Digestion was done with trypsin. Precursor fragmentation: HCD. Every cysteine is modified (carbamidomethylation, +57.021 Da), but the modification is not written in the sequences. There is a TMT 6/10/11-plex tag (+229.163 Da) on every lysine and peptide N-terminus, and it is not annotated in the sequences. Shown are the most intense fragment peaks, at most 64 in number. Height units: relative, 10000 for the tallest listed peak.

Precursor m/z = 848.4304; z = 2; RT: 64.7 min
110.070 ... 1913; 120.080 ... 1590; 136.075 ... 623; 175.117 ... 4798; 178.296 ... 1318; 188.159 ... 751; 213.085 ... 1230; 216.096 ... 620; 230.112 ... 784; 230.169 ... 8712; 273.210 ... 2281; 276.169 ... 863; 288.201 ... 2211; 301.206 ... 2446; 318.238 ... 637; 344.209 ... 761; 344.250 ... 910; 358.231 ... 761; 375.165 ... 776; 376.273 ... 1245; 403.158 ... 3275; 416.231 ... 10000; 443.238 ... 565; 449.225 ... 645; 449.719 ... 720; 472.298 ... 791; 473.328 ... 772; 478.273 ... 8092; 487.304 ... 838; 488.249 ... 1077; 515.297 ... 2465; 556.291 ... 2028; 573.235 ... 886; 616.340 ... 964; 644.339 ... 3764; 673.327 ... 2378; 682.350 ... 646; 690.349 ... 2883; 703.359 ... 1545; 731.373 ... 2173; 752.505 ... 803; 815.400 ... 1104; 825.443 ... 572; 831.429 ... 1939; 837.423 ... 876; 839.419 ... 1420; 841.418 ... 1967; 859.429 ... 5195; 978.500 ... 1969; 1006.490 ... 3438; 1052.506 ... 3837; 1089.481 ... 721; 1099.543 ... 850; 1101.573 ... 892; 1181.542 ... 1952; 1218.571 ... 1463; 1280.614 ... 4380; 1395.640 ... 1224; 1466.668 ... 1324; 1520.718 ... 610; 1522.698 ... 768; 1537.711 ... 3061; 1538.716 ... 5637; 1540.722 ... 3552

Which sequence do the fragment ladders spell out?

Precursor record: m/z 848.4304 | charge 2+ | neutral mass 1694.846 Da.

y ladder as read from the C-terminus, with water plus a proton (19.018) as the base:
y1 175.117: +156.099 = R
y2 288.201: +113.084 = L/I
y3 478.273: +190.072 = W(+3.99)
y5 690.349: +212.076 = a gap consistent with D + P
y6 837.423: +147.074 = F
y8 1052.506: +215.083 = a gap consistent with N + T, or Q + S
y9 1181.542: +129.036 = E
y10 1280.614: +99.072 = V
y11 1395.640: +115.026 = D
End of the y ladder to MH+: 300.21 = A with the terminal +229.16

We read the b series from the N-terminus, starting from a proton (1.007):
b1 301.206: +300.199 = A with the terminal +229.16
b2 416.231: +115.025 = D
b3 515.297: +99.066 = V
b4 644.339: +129.042 = E
b5 731.373: +87.034 = S
b6 859.429: +128.056 = Q
b7 1006.490: +147.061 = F
b9 1218.571: +212.081 = a gap consistent with D + P
Final b -> MH+ less water: 459.27 = a stretch that the mass alone does not identify

These singly charged ions give only part of the sequence: ADVESQF<gap 212.081>W[Trp->Kynurenin]LR. L = Leu or Ile.

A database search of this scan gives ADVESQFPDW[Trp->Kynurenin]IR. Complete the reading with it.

PD accounts for the 212.081 gap (calc. 212.080).
Its calculated mass is 1694.847 Da, and the precursor gives 1694.846.

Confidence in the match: highly likely
Annotated peaks:
b2: 416.231
whole tag: 230.169
y3: 478.273
b6: 859.429
y1: 175.117
y10: 1280.614
y8: 1052.506
b4: 644.339
b7: 1006.490
internal-PDW[Trp->Kynurenin]: 403.158
y5: 690.349
b3: 515.297
b1: 301.206
y5-NH3: 673.327
a1: 273.210
y2: 288.201
b5: 731.373
a7: 978.500
b6-H2O: 841.418
y9: 1181.542
a6: 831.429
immonium F: 120.080
b9: 1218.571
p-H2O^2+: 839.419
internal-PD: 213.085
y11: 1395.640
a4: 616.340
y6: 837.423
a3: 487.304
internal-SQ: 216.096